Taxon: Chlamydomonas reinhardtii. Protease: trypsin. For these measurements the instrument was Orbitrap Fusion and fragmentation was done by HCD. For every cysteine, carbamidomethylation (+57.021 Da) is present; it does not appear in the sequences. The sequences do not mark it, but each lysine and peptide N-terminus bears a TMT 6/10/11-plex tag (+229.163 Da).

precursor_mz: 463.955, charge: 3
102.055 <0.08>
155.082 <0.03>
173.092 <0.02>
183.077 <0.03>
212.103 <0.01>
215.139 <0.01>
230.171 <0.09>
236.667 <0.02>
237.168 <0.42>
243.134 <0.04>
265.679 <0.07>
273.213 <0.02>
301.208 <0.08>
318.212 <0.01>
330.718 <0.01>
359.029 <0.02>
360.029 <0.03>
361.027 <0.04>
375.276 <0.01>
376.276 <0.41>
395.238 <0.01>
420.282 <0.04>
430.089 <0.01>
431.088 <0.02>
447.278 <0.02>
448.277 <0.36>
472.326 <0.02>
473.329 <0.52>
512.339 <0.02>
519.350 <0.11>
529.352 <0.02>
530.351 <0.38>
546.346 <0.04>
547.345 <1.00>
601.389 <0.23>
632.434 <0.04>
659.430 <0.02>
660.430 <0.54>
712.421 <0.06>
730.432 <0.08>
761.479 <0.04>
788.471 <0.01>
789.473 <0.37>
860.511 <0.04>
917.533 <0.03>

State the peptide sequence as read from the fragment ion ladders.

The precursor at m/z 463.955, charge 3+, has a neutral mass of 1388.843 Da.

Stepping through the y ions from the C-terminus, beginning from water plus a proton (19.018):
y1 376.276: +357.258 = K(+229.16)
y2 473.329: +97.053 = P
y3 530.351: +57.022 = G
y4 601.389: +71.038 = A
y5 730.432: +129.043 = E
Intact peptide (MH+) less the final y ion: 659.42 = residues left unassigned

b ladder as read from the N-terminus, with a proton (1.007) as the base:
b1 301.208: +300.201 = A with the terminal +229.16
b2 448.277: +147.069 = F
b3 547.345: +99.068 = V
b4 660.430: +113.085 = L/I
b5 789.473: +129.043 = E
b6 860.511: +71.038 = A
b7 917.533: +57.022 = G
MH+ - H2O - last b ion: 454.31 = a gap (could be K(+229.16) + P, in either order)

With a calculated mass of 1388.843 Da, AFVIEAGPK is the matched peptide. Note that the steps do not separate L from I.

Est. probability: 0.99
Ion assignments:
376.276	y1
473.329	y2
237.168	y2++
530.351	y3
265.679	y3++
601.389	y4
730.432	y5
301.208	b1
448.277	b2
547.345	b3
660.430	b4
789.473	b5
860.511	b6
917.533	b7
512.339	y3-H2O
712.421	y5-H2O
273.213	a1
420.282	a2
519.350	a3
632.434	a4
761.479	a5
155.082	internal GP
215.139	internal IE-CO
243.134	internal IE
102.055	E immonium
230.171	intact tag